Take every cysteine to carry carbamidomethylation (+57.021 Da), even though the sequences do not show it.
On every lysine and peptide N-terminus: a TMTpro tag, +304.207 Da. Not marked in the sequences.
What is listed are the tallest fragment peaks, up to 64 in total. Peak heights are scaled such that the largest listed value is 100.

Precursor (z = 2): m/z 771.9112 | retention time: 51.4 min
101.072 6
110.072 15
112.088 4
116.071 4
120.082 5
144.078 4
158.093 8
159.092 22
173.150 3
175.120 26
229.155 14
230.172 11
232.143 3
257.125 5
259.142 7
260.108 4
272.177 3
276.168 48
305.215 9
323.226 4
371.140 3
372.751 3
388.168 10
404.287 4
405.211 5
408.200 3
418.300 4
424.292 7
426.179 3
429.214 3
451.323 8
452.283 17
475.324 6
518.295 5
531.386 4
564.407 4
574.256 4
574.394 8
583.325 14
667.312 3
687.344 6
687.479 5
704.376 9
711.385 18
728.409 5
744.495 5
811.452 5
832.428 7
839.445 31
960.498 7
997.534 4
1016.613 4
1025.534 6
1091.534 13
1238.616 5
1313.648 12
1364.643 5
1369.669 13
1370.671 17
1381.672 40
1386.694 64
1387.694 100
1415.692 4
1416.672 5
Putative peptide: FMQQWLETR (high)
Theoretical neutral mass: 1541.7985 Da; Bonds covered: 8 of 8; Protein's organism: Mus musculus
Fragment ions: {"imm Q": 101.07, "imm R-NH3": 112.09, "imm F": 120.08, "y1-NH3": 158.09, "imm W": 159.09, "y1": 175.12, "y2-NH3": 259.14, "y2": 276.17, "cleaved tag": 305.22, "int(MQQ)": 388.17, "y3": 405.21, "a1": 424.29, "int(WLE)": 429.21, "b1": 452.28, "y4": 518.30, "b2": 583.33, "y5-NH3": 687.34, "y5": 704.38, "b3": 711.39, "a4": 811.45, "y6": 832.43, "b4": 839.45, "y7": 960.50, "y8": 1091.53}

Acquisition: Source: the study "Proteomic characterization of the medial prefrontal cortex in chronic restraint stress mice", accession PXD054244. The sample originates from Mus musculus. Sample details: material: medial prefrontal cortex. The sample was digested using trypsin. The experiment used Orbitrap Fusion Lumos as its mass spectrometer.